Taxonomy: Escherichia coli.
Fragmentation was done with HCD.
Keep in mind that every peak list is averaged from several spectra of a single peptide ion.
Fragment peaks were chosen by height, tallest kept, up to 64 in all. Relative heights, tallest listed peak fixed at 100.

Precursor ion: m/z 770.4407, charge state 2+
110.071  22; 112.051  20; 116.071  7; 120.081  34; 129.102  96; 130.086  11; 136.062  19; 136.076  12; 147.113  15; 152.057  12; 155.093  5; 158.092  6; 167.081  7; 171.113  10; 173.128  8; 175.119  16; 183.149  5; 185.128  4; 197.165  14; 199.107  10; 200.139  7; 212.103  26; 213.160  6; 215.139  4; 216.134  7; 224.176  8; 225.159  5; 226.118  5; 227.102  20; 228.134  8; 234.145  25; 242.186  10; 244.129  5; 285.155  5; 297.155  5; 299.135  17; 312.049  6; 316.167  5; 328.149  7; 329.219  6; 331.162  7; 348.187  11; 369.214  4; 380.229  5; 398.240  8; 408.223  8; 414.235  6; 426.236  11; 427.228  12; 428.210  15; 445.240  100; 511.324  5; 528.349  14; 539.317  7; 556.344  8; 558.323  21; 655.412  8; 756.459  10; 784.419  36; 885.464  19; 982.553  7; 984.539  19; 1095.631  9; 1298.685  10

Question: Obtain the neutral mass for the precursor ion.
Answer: A neutral mass of 1538.867 Da follows from (m/z − 1.00728) × 2.

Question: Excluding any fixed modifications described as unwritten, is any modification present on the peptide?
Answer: No.

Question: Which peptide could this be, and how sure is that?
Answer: KLSNIVTPELPNSK
Estimated confidence: 0.99

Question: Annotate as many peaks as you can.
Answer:
- y1-H2O+, 129.102
- y1-NH3+, 130.086
- y1+, 147.113
- int. TP-CO, 171.113
- int. TP, 199.107
- int. NI-CO, 200.139
- int. PN, 212.103
- int. IV, 213.160
- y2-H2O+, 216.134
- b2-H2O+, 224.176
- b2-NH3+, 225.159
- int. PE, 227.102
- int. NI, 228.134
- y2+, 234.145
- b2+, 242.186
- int. PNS, 299.135
- int. TPE, 328.149
- b3+, 329.219
- y3-NH3+, 331.162
- y3+, 348.187
- int. SNIV, 414.235
- b4-NH3+, 426.236
- y4-H2O+, 427.228
- y4-NH3+, 428.210
- y4+, 445.240
- a5+, 528.349
- b5-NH3+, 539.317
- b5+, 556.344
- y5+, 558.323
- b6+, 655.412
- b7+, 756.459
- y7+, 784.419
- y8+, 885.464
- b9+, 982.553
- y9+, 984.539
- b10+, 1095.631
- y12+, 1298.685

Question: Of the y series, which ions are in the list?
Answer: y1, y2, y3, y4, y5, y7, y8, y9 and y12.